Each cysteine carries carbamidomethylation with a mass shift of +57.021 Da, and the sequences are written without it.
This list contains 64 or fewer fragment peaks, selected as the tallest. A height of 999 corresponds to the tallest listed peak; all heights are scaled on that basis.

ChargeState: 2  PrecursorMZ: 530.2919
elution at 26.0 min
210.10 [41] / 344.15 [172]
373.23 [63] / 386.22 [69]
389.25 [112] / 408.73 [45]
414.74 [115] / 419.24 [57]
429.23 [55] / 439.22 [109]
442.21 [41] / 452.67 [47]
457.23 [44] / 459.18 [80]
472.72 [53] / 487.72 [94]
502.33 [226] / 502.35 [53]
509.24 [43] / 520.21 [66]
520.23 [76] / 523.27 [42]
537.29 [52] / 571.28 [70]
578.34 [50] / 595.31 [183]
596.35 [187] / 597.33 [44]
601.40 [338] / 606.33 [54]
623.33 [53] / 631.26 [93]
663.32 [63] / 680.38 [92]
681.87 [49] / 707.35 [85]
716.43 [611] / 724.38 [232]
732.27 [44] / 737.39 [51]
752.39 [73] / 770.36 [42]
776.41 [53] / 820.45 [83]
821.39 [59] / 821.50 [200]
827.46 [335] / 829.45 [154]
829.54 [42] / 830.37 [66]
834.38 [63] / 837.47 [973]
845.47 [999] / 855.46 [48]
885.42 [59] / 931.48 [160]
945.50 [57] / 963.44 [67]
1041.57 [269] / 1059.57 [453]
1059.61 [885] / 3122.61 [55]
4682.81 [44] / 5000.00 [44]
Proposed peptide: DVEDVLNKK (almost certain)
Mods: none
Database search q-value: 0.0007
Explained peaks: 389.25 -> y3 +NKK, 502.33 -> y4 +L, 601.40 -> y5 +V, 716.43 -> y6 +D, 845.47 -> y7 +E, 344.15 -> b3 +DVE, 459.18 -> b4 +D, 457.23 -> b8^2+, 827.46 -> y7-H2O, 1059.57 -> prec

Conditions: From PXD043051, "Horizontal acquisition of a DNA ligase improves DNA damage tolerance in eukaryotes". Taxonomy: Adineta vaga. Recorded for this sample: material: whole animal soluble protein extract. Protease used: trypsin. Which instrument? timsTOF Pro.